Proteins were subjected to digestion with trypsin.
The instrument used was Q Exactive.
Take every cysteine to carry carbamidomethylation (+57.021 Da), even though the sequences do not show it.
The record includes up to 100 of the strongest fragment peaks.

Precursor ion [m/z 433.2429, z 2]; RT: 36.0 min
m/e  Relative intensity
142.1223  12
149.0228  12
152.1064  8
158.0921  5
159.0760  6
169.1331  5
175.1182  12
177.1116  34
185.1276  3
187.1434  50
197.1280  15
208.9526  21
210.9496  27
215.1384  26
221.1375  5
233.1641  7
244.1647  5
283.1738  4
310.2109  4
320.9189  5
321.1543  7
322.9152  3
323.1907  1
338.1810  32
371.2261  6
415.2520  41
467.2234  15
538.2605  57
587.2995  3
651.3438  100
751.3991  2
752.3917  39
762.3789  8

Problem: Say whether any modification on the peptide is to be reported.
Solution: Yes. Present: deamidation on Q5.

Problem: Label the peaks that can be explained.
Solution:
| m/z | ion |
|---|---|
| 175.1182 | y1 |
| 338.1810 | y2 |
| 467.2234 | y3 |
| 538.2605 | y4 |
| 651.3438 | y5 |
| 752.3917 | y6 |
| 215.1384 | b2 |
| 158.0921 | y1-NH3 |
| 321.1543 | y2-NH3 |
| 197.1280 | b2-H2O |
| 310.2109 | b3-H2O |
| 187.1434 | a2 |
| 185.1276 | LA internal |

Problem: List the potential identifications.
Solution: ITLAQ(deam)YR
Reliability: confident